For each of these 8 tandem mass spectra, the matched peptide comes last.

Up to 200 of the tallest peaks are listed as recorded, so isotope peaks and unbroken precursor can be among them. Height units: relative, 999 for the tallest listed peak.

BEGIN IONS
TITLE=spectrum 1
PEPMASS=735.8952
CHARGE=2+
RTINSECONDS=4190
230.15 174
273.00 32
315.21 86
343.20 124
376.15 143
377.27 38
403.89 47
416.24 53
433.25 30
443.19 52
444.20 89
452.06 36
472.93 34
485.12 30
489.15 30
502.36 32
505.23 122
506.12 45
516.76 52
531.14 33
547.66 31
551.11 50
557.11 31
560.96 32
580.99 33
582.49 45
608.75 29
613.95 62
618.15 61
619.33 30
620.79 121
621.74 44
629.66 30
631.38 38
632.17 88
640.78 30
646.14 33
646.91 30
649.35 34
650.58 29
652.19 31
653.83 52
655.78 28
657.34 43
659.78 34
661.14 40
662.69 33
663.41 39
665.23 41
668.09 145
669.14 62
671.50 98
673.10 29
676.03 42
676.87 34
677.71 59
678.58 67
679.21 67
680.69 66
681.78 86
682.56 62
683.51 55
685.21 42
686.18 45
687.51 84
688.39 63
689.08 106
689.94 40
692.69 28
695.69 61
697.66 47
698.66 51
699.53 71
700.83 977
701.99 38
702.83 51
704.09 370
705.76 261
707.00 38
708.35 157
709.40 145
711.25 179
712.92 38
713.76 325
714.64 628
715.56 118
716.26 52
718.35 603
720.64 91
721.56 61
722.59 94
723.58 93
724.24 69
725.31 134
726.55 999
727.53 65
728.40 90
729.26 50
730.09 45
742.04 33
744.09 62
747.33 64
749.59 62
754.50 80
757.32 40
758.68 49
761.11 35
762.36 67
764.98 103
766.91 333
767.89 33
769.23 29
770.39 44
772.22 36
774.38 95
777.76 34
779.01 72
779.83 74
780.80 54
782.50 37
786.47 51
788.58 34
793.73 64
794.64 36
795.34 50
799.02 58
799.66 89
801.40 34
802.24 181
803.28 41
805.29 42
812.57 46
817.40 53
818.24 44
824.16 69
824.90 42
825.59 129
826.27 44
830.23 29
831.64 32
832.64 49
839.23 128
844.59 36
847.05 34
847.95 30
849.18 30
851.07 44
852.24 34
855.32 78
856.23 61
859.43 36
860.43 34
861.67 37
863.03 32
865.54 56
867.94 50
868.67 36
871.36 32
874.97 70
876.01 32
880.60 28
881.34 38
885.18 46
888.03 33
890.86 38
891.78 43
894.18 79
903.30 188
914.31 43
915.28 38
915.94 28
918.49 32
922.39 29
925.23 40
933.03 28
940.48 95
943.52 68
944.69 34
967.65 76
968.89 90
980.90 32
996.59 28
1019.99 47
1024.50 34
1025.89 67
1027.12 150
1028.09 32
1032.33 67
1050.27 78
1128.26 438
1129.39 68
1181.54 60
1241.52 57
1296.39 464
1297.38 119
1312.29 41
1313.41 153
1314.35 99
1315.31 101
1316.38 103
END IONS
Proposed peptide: (+229.16)-LTSTGLTFMDR (prob. 98%)
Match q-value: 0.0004
Precursor neutral mass: 1469.776 Da
Peaks accounted for: 315.21: a1+, 343.20: b1+, 444.20: b2+, 531.14: b3+, 632.17: b4+, 689.08: b5+, 689.94: b5+ isotope, 726.55: precursor-H2O++, 802.24: b6+, 803.28: b6+ isotope, 839.23: y7+, 903.30: b7+, 940.48: y8+, 1027.12: y9+, 1028.09: y9+ isotope, 1128.26: y10+, 1129.39: y10+ isotope, 1296.39: b10+, 1297.38: b10+ isotope

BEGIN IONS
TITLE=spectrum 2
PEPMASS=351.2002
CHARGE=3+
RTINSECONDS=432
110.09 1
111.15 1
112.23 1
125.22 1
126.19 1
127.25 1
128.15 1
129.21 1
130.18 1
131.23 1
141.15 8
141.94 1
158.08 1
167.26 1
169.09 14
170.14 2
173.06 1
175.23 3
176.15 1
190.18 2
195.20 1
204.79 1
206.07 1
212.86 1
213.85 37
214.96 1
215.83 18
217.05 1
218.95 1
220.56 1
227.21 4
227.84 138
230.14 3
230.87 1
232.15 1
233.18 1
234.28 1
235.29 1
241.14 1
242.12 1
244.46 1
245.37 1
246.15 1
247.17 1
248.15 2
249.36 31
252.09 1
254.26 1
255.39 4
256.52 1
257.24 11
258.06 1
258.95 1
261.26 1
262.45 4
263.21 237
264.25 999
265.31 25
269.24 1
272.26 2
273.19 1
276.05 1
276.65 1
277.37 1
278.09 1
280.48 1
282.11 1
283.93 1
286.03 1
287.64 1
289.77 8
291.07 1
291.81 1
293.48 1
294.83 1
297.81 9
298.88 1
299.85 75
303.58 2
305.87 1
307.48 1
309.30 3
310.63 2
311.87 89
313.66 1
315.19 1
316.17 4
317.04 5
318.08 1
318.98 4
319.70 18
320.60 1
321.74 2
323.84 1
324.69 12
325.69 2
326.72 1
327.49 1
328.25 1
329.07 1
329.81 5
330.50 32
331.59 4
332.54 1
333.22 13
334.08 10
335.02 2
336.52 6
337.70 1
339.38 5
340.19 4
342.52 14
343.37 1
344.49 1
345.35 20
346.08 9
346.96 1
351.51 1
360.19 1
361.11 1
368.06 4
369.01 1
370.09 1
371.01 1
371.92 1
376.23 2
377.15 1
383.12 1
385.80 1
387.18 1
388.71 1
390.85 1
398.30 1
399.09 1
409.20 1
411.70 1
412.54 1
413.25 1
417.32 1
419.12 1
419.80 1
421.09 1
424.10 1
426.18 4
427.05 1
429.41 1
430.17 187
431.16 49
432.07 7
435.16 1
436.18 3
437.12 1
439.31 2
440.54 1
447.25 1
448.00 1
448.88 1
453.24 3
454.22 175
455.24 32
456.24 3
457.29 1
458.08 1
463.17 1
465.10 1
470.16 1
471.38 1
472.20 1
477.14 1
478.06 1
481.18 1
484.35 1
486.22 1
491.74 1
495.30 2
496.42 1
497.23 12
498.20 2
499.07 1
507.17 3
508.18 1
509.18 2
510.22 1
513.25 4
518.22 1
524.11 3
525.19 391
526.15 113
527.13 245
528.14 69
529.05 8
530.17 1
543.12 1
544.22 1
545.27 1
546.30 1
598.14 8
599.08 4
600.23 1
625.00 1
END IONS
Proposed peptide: (+229.16)-SHAPPGTR (prob. 98%)
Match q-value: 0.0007
Protein: Protein bassoon (Bsn, O88737)
Precursor neutral mass: 1050.579 Da
Peaks accounted for: 227.84: b2++, 263.21: b3++, 264.25: y5++, 299.85: y6++, 311.87: b4++, 430.17: y4+, 431.16: y4+ isotope, 454.22: b2+, 455.24: b2+ isotope, 525.19: b3+, 526.15: b3+ isotope, 527.13: y5+, 528.14: y5+ isotope

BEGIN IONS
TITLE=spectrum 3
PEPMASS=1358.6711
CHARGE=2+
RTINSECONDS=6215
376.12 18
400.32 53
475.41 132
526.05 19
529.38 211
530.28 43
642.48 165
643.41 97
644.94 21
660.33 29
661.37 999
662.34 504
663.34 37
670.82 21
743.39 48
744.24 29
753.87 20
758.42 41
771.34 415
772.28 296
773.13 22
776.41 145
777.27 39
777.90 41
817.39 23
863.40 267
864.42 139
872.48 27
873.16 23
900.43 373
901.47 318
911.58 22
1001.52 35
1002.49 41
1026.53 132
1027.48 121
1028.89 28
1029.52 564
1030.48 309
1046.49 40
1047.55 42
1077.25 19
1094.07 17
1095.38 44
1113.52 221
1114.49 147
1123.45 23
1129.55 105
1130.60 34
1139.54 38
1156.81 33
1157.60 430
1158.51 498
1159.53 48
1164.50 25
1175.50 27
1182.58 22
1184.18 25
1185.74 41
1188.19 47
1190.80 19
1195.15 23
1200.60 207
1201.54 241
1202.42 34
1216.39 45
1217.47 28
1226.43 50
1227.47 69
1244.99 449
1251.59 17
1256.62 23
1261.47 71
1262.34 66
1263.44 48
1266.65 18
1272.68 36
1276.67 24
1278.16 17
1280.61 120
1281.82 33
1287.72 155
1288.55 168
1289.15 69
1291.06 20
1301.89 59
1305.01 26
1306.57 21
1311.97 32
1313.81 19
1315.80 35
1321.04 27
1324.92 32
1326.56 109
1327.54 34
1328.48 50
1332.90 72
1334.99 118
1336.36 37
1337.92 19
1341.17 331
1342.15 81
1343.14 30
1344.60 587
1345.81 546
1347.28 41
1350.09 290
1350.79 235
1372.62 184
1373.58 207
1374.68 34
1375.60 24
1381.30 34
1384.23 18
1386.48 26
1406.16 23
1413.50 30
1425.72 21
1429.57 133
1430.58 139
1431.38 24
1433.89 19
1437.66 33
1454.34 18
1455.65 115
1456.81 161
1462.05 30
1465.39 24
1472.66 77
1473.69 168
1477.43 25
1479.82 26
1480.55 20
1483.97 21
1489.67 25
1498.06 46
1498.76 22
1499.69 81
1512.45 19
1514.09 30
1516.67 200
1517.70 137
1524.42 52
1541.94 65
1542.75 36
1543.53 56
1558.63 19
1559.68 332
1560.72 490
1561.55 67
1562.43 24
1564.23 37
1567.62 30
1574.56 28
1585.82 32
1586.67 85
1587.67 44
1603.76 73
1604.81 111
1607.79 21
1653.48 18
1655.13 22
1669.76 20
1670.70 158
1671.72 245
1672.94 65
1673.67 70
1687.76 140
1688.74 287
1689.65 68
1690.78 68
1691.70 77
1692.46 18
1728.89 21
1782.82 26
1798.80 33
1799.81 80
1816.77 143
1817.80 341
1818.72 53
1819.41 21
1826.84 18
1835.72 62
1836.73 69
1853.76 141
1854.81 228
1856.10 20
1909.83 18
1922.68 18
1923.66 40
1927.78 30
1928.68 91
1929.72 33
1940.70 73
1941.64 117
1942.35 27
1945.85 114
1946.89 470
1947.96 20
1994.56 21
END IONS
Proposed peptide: (+229.16)-VAELEEEQSQGSSSYSDWVK(+229.16) (prob. 99%)
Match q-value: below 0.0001
Protein: Microtubule-associated protein 1A (Map1a, Q9QYR6)
Precursor neutral mass: 2715.328 Da
Peaks accounted for: 400.32: b2+, 475.41: y2+, 529.38: b3+, 530.28: b3+ isotope, 642.48: b4+, 661.37: y3+, 662.34: y3+ isotope, 743.39: a5+, 758.42: y4-H2O+, 771.34: b5+, 776.41: y4+, 777.27: y4+ isotope, 863.40: y5+, 864.42: y5+ isotope, 872.48: a6+, 900.43: b6+, 1001.52: a7+, 1026.53: y6+, 1029.52: b7+, 1030.48: b7+ isotope, 1113.52: y7+, 1114.49: y7+ isotope, 1129.55: a8+, 1139.54: b8-H2O+, 1157.60: b8+, 1182.58: y8-H2O+, 1200.60: y8+, 1227.47: b9-NH3+, 1287.72: y9+, 1326.56: y10-H2O+, 1344.60: y10+, 1372.62: b10+, 1429.57: b11+, 1430.58: b11+ isotope, 1455.65: y11-NH3+, 1472.66: y11+, 1498.76: b12-H2O+, 1499.69: b12-NH3+, 1516.67: b12+, 1517.70: b12+ isotope, 1559.68: y12+, 1586.67: b13-NH3+, 1587.67: b13-NH3+ isotope, 1603.76: b13+, 1669.76: y13-H2O+, 1670.70: y13-NH3+, 1673.67: b14-NH3+, 1687.76: y13+, 1690.78: b14+, 1691.70: b14+ isotope, 1798.80: y14-H2O+, 1799.81: y14-NH3+, 1816.77: y14+, 1835.72: b15-H2O+, 1853.76: b15+, 1945.85: y15+

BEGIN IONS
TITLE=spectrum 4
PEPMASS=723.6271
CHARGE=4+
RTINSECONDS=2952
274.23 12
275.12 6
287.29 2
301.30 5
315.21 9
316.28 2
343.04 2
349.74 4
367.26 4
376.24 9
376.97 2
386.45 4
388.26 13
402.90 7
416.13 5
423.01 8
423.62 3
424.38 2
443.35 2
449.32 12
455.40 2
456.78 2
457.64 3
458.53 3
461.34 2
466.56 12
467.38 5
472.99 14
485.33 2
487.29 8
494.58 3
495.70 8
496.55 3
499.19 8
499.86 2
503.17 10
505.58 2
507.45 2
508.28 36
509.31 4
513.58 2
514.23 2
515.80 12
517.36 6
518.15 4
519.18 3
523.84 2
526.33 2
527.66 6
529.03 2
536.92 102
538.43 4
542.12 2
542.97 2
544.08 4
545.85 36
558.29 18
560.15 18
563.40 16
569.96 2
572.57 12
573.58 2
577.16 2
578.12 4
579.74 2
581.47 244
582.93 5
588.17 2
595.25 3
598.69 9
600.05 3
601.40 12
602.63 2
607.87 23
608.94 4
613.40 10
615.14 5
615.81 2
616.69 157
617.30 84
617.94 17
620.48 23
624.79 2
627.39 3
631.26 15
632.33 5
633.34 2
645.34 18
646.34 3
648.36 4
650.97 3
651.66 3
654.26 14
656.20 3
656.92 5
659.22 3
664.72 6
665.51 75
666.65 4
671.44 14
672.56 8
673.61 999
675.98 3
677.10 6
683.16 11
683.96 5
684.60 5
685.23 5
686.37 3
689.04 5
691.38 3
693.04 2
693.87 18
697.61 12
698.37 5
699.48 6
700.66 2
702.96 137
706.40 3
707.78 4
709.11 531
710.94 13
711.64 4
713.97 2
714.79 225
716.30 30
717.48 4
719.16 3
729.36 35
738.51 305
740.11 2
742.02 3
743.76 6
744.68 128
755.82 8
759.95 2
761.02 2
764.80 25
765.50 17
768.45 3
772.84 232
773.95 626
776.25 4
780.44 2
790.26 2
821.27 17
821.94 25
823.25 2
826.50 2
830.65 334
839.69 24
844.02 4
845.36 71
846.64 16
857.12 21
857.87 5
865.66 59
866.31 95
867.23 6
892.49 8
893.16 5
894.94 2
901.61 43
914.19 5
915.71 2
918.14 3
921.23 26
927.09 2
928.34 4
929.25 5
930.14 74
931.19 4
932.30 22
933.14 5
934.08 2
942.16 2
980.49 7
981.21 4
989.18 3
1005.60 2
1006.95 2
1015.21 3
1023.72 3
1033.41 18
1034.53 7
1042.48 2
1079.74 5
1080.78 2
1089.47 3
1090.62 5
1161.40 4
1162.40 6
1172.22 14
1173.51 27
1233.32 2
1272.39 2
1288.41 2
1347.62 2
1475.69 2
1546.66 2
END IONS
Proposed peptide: (+229.16)-AGEASAESTGAADGAAPEEGEAK(+229.16)K(+229.16) (prob. 99%)
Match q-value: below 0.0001
Protein: Brain acid soluble protein 1 (Basp1, Q91XV3)
Precursor neutral mass: 2890.479 Da
Peaks accounted for: 536.92: b10-H2O++, 545.85: b10++, 581.47: b11++, 607.87: b12-H2O++, 616.69: b12++, 620.48: y15+++, 665.51: b13-H2O++, 673.61: y8++, 702.96: b14++, 709.11: y9++, 716.30: b6+, 717.48: b6+ isotope, 729.36: b15-H2O++, 738.51: b15++, 744.68: y10++, 764.80: b16-H2O++, 772.84: y11++ or y20-H2O+++, 773.95: b16++, 830.65: y12++, 845.36: b7+, 857.12: y13-H2O++, 866.31: y13++, 901.61: y14++, 921.23: y15-H2O++, 930.14: y15++, 932.30: b8+, 933.14: b8+ isotope

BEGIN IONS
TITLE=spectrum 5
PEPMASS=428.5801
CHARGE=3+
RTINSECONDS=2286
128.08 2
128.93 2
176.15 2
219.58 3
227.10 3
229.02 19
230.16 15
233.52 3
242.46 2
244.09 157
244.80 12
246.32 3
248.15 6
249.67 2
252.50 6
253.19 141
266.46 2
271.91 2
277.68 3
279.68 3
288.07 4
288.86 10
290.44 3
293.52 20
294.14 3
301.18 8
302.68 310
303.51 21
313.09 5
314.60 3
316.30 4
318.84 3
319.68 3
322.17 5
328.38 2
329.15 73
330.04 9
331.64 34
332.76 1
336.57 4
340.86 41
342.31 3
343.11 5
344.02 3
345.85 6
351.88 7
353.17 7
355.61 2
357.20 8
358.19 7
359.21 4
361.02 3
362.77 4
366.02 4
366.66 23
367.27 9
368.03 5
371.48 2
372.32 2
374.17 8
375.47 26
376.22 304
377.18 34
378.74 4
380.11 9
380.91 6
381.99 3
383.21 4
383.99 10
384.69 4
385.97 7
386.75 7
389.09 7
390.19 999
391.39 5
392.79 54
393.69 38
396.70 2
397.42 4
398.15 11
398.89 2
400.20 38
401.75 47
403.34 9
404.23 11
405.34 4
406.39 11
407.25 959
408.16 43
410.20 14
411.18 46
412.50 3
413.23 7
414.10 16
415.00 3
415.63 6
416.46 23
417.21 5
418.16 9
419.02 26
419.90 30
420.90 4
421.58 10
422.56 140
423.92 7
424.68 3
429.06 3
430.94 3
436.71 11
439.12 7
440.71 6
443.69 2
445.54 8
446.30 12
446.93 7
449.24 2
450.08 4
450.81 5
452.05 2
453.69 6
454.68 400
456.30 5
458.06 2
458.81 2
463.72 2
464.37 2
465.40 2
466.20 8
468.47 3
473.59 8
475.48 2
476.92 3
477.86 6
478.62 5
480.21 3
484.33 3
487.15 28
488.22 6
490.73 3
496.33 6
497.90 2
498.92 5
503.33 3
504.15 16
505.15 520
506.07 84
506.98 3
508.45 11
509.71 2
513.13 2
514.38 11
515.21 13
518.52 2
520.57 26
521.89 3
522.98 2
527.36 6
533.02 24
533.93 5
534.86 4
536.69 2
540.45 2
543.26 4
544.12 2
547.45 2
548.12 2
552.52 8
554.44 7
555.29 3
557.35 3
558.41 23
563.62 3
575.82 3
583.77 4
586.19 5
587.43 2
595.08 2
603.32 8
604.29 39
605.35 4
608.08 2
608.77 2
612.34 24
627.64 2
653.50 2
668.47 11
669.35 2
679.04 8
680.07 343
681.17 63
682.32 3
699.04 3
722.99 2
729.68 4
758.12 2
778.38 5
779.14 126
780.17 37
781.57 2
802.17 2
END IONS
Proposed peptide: (+229.16)-ESSFVEK(+229.16) (prob. 95%)
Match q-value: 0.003
Protein: NADPH--cytochrome P450 reductase (Por, P37040)
Precursor neutral mass: 1282.718 Da
Peaks accounted for: 244.09: y2-H2O++, 253.19: y2++, 302.68: y3++, 331.64: b4-H2O++, 376.22: y1+ or y4++, 390.19: b5++, 419.90: y5++, 422.56: precursor-H2O+++, 454.68: b6++, 487.15: y2-H2O+, 488.22: y2-H2O+ isotope, 505.15: y2+, 506.07: y2+ isotope, 533.02: b3+, 533.93: b3+ isotope, 604.29: y3+, 605.35: y3+ isotope, 680.07: b4+, 681.17: b4+ isotope, 779.14: b5+, 780.17: b5+ isotope

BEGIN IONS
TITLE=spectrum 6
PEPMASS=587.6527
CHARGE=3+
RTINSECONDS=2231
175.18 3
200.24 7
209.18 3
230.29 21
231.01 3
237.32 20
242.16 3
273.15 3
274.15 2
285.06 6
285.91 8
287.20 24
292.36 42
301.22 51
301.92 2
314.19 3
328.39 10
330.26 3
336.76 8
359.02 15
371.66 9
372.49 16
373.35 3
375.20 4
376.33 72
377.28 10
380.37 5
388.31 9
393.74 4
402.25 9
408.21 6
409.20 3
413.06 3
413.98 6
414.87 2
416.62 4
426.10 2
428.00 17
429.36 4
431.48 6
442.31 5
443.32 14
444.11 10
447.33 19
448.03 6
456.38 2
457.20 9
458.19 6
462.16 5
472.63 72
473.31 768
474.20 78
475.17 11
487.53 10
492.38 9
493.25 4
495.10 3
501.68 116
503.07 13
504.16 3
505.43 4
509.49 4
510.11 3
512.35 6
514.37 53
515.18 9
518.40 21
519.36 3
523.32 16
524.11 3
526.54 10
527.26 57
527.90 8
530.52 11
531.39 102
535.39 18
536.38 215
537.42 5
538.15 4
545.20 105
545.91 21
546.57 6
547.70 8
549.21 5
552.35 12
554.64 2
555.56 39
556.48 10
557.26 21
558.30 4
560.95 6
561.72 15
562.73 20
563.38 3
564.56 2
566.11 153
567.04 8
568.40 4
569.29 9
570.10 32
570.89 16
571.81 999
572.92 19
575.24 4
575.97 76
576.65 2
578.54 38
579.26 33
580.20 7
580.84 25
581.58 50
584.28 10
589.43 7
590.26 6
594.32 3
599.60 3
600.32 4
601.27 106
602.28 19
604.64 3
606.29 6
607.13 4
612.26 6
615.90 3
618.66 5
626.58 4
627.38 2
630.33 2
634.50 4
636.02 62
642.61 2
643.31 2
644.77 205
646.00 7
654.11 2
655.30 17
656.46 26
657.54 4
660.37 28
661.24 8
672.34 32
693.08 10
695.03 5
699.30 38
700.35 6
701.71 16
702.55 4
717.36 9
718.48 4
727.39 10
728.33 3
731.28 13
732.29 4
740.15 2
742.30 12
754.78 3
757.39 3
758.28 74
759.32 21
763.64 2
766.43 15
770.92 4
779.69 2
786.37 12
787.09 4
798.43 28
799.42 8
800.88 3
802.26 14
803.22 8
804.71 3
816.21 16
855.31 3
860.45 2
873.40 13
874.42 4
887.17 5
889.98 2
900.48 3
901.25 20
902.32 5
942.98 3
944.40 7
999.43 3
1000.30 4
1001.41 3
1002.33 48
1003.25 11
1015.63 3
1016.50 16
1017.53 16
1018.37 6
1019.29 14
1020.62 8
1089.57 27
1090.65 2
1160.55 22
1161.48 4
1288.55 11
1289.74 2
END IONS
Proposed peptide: (+229.16)-TAEPASDTSAQPK(+229.16) (prob. 99%)
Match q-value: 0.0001
Protein: Zinc finger CCCH domain-containing protein 4 (Zc3h4, Q6ZPZ3)
Precursor neutral mass: 1759.936 Da
Peaks accounted for: 301.22: y3++, 376.33: y1+, 377.28: y1+ isotope, 473.31: y2+, 474.20: y2+ isotope, 501.68: b8++, 531.39: b3+, 536.38: b9-H2O++, 545.20: b9++, 571.81: b10-H2O++, 580.84: b10++, 601.27: y3+, 602.28: y3+ isotope, 644.77: b11++, 672.34: y4+, 699.30: b5+, 700.35: b5+ isotope, 901.25: b7+, 902.32: b7+ isotope, 1002.33: b8+, 1003.25: b8+ isotope, 1089.57: b9+, 1090.65: b9+ isotope, 1160.55: b10+, 1161.48: b10+ isotope

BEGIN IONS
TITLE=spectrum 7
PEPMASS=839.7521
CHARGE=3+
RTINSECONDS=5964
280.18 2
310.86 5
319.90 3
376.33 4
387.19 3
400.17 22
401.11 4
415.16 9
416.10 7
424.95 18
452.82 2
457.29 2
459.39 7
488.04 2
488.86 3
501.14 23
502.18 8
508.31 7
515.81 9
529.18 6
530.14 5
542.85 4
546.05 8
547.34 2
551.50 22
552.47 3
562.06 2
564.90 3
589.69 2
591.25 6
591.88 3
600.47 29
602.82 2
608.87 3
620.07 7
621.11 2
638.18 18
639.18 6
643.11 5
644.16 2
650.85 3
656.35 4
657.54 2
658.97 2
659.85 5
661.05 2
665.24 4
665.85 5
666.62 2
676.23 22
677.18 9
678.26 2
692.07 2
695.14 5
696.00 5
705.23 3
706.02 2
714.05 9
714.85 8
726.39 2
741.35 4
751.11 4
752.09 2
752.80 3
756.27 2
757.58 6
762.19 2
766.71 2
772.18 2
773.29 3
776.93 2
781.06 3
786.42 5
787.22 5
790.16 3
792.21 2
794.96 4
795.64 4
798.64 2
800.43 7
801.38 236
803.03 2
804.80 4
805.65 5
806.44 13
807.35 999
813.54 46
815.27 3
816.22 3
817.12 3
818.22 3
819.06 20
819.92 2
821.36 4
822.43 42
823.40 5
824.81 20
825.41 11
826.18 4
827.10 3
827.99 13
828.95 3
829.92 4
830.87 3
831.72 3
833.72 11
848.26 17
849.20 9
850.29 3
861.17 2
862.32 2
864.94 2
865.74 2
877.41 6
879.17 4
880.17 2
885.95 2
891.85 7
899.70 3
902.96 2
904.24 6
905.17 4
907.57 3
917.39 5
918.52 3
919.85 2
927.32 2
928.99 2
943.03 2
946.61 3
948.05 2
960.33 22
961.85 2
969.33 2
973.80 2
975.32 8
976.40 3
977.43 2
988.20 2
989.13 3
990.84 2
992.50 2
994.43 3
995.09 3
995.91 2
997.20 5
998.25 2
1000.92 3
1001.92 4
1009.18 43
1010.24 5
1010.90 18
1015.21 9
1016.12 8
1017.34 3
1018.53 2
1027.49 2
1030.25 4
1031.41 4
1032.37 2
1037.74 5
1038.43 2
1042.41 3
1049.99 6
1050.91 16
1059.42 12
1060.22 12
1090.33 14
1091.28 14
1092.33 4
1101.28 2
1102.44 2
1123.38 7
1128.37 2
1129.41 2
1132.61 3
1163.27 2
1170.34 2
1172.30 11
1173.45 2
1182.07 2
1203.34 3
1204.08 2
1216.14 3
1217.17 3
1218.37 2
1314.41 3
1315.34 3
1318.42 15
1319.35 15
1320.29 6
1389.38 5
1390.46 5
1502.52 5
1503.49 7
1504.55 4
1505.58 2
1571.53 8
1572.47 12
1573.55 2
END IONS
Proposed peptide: (+229.16)-GIEFPMADLDALS(+79.97)PIHTPQR (prob. 99%)
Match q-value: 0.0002
Protein: TOM1-like protein 2 (Tom1l2, Q5SRX1)
Precursor neutral mass: 2516.234 Da
Peaks accounted for: 551.50: y10-H3PO4++, 600.47: y10++, 676.23: b4+, 677.18: b4+ isotope, 960.33: b16-H3PO4++, 1009.18: b16++

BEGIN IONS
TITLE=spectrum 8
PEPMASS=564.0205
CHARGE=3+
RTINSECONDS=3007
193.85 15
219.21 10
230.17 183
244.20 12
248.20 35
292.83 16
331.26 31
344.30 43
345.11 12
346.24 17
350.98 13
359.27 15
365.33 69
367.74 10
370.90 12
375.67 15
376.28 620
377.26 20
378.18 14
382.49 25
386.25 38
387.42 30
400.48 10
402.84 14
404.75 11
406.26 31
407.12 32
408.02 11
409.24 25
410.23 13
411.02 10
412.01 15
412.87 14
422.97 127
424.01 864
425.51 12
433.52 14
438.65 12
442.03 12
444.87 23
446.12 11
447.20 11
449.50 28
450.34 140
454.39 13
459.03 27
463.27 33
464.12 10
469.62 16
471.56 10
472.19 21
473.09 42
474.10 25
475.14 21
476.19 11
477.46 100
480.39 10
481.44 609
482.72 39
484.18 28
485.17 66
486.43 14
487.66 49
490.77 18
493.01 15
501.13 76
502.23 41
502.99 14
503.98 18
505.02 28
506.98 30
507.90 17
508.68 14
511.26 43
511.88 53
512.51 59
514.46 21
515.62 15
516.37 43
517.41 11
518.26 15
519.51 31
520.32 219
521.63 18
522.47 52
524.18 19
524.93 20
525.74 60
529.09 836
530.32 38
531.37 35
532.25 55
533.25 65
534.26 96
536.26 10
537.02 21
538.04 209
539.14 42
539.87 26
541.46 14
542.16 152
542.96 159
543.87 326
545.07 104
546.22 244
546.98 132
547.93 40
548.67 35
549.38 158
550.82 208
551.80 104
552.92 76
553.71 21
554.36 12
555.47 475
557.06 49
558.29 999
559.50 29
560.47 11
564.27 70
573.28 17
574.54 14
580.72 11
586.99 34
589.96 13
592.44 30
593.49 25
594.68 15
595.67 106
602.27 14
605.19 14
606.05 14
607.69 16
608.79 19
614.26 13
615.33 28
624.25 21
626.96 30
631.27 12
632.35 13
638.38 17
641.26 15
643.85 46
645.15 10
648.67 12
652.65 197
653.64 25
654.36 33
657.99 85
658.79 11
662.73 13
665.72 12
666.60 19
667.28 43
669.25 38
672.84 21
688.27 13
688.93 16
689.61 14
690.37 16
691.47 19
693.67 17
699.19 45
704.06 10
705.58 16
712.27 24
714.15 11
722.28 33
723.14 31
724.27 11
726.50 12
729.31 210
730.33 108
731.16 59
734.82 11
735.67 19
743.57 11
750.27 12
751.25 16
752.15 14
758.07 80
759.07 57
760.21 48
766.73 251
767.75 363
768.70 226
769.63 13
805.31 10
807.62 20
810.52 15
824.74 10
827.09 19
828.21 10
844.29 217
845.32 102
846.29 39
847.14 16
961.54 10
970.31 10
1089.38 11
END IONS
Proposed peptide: (+229.16)-RDLDDLK(+229.16)K(+229.16) (prob. 95%)
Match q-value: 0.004
Protein: Sodium/potassium-transporting ATPase subunit alpha-3 (Atp1a3, Q6PIC6)
Precursor neutral mass: 1689.040 Da
Peaks accounted for: 376.28: y1+, 377.26: y1+ isotope, 386.25: b1+, 422.97: b5++, 424.01: y3++, 481.44: y4++, 501.13: b2+, 558.29: precursor-H2O+++, 595.67: y6++, 652.65: y7++, 657.99: b7++, 729.31: b4+, 730.33: b4+ isotope, 844.29: b5+, 845.32: b5+ isotope

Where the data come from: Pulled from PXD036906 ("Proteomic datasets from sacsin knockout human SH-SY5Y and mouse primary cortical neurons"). Organism: Mus musculus. The enzyme used for digestion was trypsin. Fragmented using CID. Fragment tolerance: 0.5 m/z.